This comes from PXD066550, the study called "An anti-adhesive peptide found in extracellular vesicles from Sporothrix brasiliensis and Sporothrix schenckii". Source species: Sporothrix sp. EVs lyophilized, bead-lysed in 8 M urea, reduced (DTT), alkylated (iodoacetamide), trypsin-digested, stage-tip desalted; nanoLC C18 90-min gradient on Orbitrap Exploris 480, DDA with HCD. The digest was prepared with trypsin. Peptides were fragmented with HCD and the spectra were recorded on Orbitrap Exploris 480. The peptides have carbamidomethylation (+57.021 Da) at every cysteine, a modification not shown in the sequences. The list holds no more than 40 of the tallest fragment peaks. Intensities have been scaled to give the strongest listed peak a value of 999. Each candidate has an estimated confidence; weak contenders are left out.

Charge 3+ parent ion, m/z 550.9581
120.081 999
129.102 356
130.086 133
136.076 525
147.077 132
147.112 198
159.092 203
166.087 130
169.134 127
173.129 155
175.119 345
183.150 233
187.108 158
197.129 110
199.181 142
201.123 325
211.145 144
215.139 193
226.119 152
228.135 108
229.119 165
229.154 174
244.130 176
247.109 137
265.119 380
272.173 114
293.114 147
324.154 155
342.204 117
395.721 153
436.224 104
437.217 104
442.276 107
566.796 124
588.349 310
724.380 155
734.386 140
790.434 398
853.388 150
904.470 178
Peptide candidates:
1. EYLLDINPNHGLPR - 0.99
Chemical formula: C74H115N21O22
Calculated monoisotopic mass: 1649.8526 Da
Share of listed intensity explained: 31%
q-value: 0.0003
Measured neutral mass: 1649.852 Da
Stretches of unproven order: E1-Y2, D5-I6, P8-H10, G11-L12
Interpreted peaks: Y immonium at 136.076; y1 at 175.119; a2 at 265.119; y2 at 272.173; b2 at 293.114; internal LLD at 342.204; y7^2 at 395.721; y4 at 442.276; y10^2 at 566.796; y7 at 790.434; y8 at 904.470